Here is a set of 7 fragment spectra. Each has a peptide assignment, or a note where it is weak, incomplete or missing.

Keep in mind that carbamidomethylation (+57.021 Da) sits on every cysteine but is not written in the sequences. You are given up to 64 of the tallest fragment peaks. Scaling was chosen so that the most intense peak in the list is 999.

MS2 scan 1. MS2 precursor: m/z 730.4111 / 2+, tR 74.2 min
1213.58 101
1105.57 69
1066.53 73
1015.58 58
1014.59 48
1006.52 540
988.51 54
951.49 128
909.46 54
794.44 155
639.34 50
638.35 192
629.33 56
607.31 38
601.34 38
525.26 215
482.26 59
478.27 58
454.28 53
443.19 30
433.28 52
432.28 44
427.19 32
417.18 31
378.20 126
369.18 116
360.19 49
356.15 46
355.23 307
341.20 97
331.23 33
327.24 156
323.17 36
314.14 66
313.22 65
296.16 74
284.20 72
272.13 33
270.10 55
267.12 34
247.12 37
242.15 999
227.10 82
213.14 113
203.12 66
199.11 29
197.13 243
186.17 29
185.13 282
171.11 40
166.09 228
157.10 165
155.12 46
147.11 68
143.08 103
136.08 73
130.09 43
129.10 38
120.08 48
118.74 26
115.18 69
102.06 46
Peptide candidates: {"AAVIVPDGVLFGSSK": "99%"}
Explained intensity: 59%
Bonds covered: 10 of 14
Matched peaks: 120.08 is F immonium; 129.10 is y1-H2O; 130.09 is y1-NH3; 143.08 is b2; 147.11 is y1; 157.10 is int GV; 171.11 is int AV; 197.13 is int VP; 242.15 is b3; 284.20 is int AVI; 327.24 is a4; 355.23 is b4; 360.19 is y4-H2O; 378.20 is y4; 482.26 is int PDGVL; 525.26 is y5; 601.34 is y12-NH3++; 638.35 is y6; 794.44 is y8; 909.46 is y9; 988.51 is y10-H2O; 1006.52 is y10; 1105.57 is y11

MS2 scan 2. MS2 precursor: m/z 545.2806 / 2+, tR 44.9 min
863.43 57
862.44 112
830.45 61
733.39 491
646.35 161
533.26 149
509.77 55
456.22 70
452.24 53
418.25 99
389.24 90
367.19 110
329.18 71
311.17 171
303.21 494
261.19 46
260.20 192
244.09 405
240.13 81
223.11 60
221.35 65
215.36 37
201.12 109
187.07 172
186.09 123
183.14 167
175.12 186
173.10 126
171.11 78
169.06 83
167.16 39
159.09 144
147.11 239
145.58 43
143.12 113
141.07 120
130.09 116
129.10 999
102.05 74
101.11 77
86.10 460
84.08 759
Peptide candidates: {"ADGLSLDDKR": "99%"}
Explained intensity: 41%
Bonds covered: 9 of 9
Matched peaks: 86.10 is L/I immonium; 101.11 is K immonium; 169.06 is b2-H2O; 175.12 is y1; 187.07 is b2; 244.09 is b3; 303.21 is y2; 367.19 is y6++; 418.25 is y3; 452.24 is y8++; 509.77 is y9++; 533.26 is y4; 646.35 is y5; 733.39 is y6

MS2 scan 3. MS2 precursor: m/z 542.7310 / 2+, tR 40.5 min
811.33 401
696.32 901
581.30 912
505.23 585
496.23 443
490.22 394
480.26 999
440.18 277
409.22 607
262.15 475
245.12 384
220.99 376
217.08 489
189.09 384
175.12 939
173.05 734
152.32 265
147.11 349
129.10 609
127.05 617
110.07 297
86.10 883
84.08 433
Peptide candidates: {"GDTDDTAFSR": "99%"}
Explained intensity: 54%
Bonds covered: 7 of 9
Matched peaks: 173.05 is b2; 175.12 is y1; 189.09 is int DT-CO; 217.08 is int DT; 245.12 is y2-NH3; 262.15 is y2; 409.22 is y3; 480.26 is y4; 581.30 is y5; 696.32 is y6

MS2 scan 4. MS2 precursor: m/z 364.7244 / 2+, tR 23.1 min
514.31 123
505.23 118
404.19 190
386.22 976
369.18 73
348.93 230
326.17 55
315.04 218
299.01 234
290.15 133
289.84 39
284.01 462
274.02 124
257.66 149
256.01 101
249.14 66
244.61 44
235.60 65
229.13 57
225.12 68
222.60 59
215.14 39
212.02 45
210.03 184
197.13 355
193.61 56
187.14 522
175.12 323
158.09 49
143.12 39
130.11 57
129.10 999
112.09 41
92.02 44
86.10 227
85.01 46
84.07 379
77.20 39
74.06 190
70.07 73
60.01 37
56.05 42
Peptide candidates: {"TLKPGGR": "65%", "something else": "35%"}
Matched peaks: 70.07 is P immonium; 74.06 is a1; 86.10 is L/I immonium; 112.09 is R-NH3 immonium; 158.09 is y1-NH3; 175.12 is y1; 187.14 is a2; 193.61 is y4++; 197.13 is b2-H2O; 215.14 is b2; 249.14 is y5-NH3++; 257.66 is y5++; 369.18 is y4-NH3; 386.22 is y4; 514.31 is y5

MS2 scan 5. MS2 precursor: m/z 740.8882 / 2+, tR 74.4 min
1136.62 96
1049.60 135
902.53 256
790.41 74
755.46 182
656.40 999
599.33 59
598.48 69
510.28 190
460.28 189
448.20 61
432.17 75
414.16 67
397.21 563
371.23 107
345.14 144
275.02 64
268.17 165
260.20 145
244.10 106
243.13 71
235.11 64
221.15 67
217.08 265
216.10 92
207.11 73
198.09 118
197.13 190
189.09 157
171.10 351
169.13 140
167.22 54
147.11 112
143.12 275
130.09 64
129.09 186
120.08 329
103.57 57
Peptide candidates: {"TDQSFFVPVAEIK": "99%"}
Explained intensity: 76%
Bonds covered: 9 of 12
Matched peaks: 120.08 is F immonium; 130.09 is y1-NH3; 147.11 is y1; 169.13 is int VP-CO; 189.09 is a2; 197.13 is int VP; 198.09 is int QS-H2O; 207.11 is int SF-CO; 216.10 is int QS; 217.08 is b2; 235.11 is int SF; 243.13 is int EI; 244.10 is int DQ; 260.20 is y2; 268.17 is int PVA; 345.14 is b3; 371.23 is y3-H2O; 397.21 is int PVAE; 414.16 is b4-H2O; 432.17 is b4; 460.28 is y4; 656.40 is y6; 755.46 is y7; 902.53 is y8; 1049.60 is y9; 1136.62 is y10

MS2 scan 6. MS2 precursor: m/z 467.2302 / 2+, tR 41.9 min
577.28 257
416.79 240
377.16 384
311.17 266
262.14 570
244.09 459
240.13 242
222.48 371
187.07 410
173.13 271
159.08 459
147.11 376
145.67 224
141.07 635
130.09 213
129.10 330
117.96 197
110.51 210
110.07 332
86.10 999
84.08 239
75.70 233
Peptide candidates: {"ADGLSLDDK": "99%"}
Explained intensity: 59%
Bonds covered: 6 of 8
Matched peaks: 84.08 is K-NH3 immonium; 86.10 is L/I immonium; 129.10 is y1-H2O; 130.09 is y1-NH3; 147.11 is y1; 159.08 is a2; 187.07 is b2; 244.09 is b3; 262.14 is y2; 377.16 is y3; 577.28 is y5

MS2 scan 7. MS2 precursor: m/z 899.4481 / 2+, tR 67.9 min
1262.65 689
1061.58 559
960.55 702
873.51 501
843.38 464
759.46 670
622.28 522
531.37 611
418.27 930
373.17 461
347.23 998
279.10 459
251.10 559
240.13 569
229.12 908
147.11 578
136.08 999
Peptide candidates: {"GSLDYNSTSNDLLATVK": "99%"}
Explained intensity: 78%
Bonds covered: 9 of 16
Matched peaks: 136.08 is Y immonium; 147.11 is y1; 240.13 is b3-H2O; 251.10 is int DY-CO; 279.10 is int DY; 347.23 is y3; 373.17 is b4; 418.27 is y4; 759.46 is y7; 873.51 is y8; 960.55 is y9; 1061.58 is y10; 1262.65 is y12

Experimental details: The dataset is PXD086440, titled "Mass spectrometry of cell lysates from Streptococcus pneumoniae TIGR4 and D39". Organisms in this study: Streptococcus pneumoniae TIGR4 and Streptococcus pneumoniae D39. Filtered lysates separated on Superdex 75 SEC; fractions 4-5 concentrated (10 kDa cutoff), run on 12% SDS-PAGE, Coomassie-stained bands excised and trypsin-digested; LC-MS/MS on Q Exactive HF. The digestion used trypsin. The spectra were recorded on Q Exactive HF.